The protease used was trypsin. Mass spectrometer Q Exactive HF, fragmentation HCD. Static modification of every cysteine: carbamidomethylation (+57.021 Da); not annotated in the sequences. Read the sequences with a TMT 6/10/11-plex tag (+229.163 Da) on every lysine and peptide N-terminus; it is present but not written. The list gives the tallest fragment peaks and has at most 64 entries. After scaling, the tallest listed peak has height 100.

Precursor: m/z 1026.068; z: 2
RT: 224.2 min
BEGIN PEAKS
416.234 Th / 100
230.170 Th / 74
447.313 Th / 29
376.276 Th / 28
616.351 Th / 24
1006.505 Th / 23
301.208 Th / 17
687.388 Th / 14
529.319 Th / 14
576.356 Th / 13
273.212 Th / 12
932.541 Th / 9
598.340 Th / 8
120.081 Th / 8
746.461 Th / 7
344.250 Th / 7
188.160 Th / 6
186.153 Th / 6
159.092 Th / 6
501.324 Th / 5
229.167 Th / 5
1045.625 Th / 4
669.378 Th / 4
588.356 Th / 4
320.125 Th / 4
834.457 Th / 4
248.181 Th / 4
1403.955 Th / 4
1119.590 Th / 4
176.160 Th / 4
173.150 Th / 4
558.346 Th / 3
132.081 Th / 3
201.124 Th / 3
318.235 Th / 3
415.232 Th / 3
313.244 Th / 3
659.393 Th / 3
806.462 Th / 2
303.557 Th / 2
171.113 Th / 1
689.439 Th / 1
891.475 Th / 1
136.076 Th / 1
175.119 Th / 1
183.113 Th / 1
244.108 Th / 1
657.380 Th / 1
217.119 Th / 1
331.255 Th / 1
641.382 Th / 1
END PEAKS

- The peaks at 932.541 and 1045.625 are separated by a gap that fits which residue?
  That is a gap of 113.084, so it matches leucine or isoleucine (L/I) (residue mass 113.084).

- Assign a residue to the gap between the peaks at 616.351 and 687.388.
  Observed difference: 71.037. Matching residue: alanine (A). Residue mass: 71.037.

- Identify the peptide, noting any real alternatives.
  ADISAFGDIWGIEAK - 0.99

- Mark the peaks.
  376.28 is y1 | 447.31 is y2 | 576.36 is y3 | 689.44 is y4 | 746.46 is y5 | 932.54 is y6 | 1045.63 is y7 | 301.21 is b1 | 416.23 is b2 | 529.32 is b3 | 616.35 is b4 | 687.39 is b5 | 834.46 is b6 | 891.48 is b7 | 1006.51 is b8 | 1119.59 is b9 | 558.35 is y3-H2O | 598.34 is b4-H2O | 669.38 is b5-H2O | 273.21 is a1 | 501.32 is a3 | 588.36 is a4 | 659.39 is a5 | 806.46 is a6 | 171.11 is int(GI) | 183.11 is int(IS-H2O) | 201.12 is int(IS) | 244.11 is int(WG) | 320.13 is int(FGD) | 120.08 is imm. F | 159.09 is imm. W | 230.17 is intact tag

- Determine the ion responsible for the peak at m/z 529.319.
  That peak, m/z 529.319, is b3: the first 3 residues (ADI), charge 1+.

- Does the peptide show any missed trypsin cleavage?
  Zero.